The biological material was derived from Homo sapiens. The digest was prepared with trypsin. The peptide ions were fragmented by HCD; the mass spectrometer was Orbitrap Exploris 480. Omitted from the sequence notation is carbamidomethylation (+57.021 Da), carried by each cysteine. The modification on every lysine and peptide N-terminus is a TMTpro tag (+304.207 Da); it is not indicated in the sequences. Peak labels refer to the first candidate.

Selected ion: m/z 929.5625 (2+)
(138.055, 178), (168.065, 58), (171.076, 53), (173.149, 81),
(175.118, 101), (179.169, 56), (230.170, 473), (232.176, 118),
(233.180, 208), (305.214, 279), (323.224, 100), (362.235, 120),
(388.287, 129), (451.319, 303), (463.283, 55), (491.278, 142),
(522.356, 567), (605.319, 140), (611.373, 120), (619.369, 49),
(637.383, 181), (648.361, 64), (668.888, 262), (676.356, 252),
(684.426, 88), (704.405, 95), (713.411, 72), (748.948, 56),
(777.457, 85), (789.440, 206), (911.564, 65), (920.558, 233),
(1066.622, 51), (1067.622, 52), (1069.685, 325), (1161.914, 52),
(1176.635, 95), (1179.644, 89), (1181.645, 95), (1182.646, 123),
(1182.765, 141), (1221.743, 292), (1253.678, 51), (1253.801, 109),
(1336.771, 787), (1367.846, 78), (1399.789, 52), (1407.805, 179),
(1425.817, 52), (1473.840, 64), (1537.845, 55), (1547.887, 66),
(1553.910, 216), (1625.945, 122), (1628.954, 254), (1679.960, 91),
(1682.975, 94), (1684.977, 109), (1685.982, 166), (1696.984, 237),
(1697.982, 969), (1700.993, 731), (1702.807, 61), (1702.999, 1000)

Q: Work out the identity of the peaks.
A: 451.32 (y(1) +K) | 522.36 (y(2) +A) | 637.38 (y(3) +D) | 1069.69 (y(4) +K) | 1182.77 (y(5) +L) | 1253.80 (y(6) +A) | 1367.85 (y(7) +N) | 684.43 (y(7)++) | 748.95 (y(8)++ +E) | 362.24 (b(1) +G) | 491.28 (b(2) +E) | 605.32 (b(3) +N) | 676.36 (b(4) +A) | 789.44 (b(5) +L) | 1221.74 (b(6) +K) | 611.37 (b(6)++) | 1336.77 (b(7) +D) | 668.89 (b(7)++) | 1407.81 (b(8) +A) | 704.41 (b(8)++) | 619.37 (y(3)-H2O) | 463.28 (a(2)) | 648.36 (a(4)) | 920.56 (precursor-H2O++) | 305.21 (intact tag)

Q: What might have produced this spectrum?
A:
1. GENALKDAK [0.99]